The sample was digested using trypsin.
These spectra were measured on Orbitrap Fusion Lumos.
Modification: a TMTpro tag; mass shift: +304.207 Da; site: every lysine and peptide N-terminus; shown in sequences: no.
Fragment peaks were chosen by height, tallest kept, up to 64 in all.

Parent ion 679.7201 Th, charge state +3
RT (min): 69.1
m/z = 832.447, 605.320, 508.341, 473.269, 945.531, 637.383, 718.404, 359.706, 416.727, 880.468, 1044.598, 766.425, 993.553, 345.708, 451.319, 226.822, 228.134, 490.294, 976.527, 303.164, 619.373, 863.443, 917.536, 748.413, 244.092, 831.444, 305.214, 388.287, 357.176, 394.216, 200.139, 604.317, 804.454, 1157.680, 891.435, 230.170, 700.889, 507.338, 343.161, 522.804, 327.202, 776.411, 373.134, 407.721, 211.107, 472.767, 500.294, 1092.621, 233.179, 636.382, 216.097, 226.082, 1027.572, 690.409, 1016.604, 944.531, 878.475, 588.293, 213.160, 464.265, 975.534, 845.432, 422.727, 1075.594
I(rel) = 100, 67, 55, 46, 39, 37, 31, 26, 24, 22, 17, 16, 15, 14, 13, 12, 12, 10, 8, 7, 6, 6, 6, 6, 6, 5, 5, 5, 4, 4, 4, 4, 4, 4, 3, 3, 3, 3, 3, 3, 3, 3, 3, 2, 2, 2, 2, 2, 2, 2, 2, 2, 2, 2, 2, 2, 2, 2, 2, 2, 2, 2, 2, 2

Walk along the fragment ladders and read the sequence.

The precursor m/z of 679.7201 at charge 3+ translates to a neutral mass of 2036.138 Da.

y-ion ladder, read starting at the C-terminus, from H2O plus a proton (19.018):
y1 451.319: +432.301 = K(+304.21)
y2 508.341: +57.022 = G
y3 637.383: +129.042 = E
y4 766.425: +129.042 = E
y5 880.468: +114.043 = N
y6 993.553: +113.085 = L/I
y7 1092.621: +99.068 = V
End of the y ladder to MH+: 944.52 = residues left unassigned

b series, N-terminal residue first, counted from a proton (1.007):
b2 490.294: +489.287 = a gap that fits A + N, or G + Q, after taking off the terminal +304.21 (order open)
b3 605.320: +115.026 = D
b4 718.404: +113.084 = L/I
b5 832.447: +114.043 = N
b6 945.531: +113.084 = L/I
b7 1044.598: +99.067 = V
b8 1157.680: +113.082 = L/I

These steps get as far as (489.287 Da)DLNLVLNEEGK, leaving the gaps open. Leu and Ile weigh the same, so both are written L.

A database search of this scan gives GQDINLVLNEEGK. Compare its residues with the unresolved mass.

489.287: (tmtpro)-GQ, 489.287 by calculation
Calculated mass 2036.140 Da; observed 2036.138 Da.

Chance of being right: 0.99
Peaks accounted for:
internal-IN-CO 200.139
internal-LV 213.160
internal-QD-CO 216.097
internal-IN 228.134
internal-QD 244.092
whole tag 305.214
internal-NLV 327.202
internal-DIN 343.161
internal-QDI 357.176
internal-NEE 373.134
y1 451.319
b2-NH3 473.269
b2 490.294
y2 508.341
b3-NH3 588.293
b3 605.320
y3-H2O 619.373
y3 637.383
a4 690.409
b4 718.404
y4-H2O 748.413
y4 766.425
a5 804.454
b5 832.447
y5-NH3 863.443
y5 880.468
a6 917.536
b6 945.531
y6-H2O 975.534
y6-NH3 976.527
y6 993.553
a7 1016.604
b7-NH3 1027.572
b7 1044.598
y7-NH3 1075.594
y7 1092.621
b8 1157.680